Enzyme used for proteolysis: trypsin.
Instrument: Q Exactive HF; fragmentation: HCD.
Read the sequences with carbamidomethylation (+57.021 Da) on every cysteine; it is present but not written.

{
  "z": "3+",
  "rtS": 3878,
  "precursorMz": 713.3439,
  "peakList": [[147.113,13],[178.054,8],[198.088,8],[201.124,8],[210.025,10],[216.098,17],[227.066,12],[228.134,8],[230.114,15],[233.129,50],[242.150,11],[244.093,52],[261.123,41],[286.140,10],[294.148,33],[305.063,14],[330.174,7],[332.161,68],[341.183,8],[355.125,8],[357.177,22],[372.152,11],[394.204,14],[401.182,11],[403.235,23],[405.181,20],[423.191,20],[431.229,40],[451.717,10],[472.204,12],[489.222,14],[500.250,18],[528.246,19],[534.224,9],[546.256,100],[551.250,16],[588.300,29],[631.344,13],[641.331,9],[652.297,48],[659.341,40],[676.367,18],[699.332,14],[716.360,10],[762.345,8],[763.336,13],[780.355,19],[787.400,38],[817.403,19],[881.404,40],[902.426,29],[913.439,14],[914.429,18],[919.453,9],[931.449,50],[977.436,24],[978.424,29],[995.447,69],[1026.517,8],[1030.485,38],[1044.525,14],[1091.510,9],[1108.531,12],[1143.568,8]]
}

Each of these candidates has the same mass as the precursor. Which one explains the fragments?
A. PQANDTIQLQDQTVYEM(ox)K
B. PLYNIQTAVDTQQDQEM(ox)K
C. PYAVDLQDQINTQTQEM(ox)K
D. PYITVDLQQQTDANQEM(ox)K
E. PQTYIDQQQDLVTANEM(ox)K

Answer: C
Number of matched b and y ions: 4 for A, 4 for B, 18 for C, 5 for D and 3 for E.

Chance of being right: 99%
Peak assignments:
147.11,y1
198.09,int(NT-H2O)
216.10,int(NT)
228.13,int(IN)
230.11,int(TQ)
233.13,a2
242.15,int(LQ)
244.09,int(QD)
261.12,b2
286.14,int(AVD)
294.15,y2
332.16,b3
357.18,int(DLQ)
372.15,int(QDQ)
403.24,a4
405.18,y3-H2O
423.19,y3
431.23,b4
472.20,int(DLQD)
489.22,y8-H2O²⁺
528.25,b5-H2O
534.22,y4-NH3
546.26,b5
551.25,y4
588.30,y5-CH4SO
631.34,a6
641.33,b6-H2O
652.30,y5
659.34,b6
716.36,y6-CH4SO
762.35,y6-H2O
763.34,y6-NH3
780.36,y6
787.40,b7
817.40,y7-CH4SO
881.40,y7
902.43,b8
931.45,y8-CH4SO
977.44,y8-H2O
978.42,y8-NH3
995.45,y8
1030.49,b9
1091.51,y9-NH3
1108.53,y9
1143.57,b10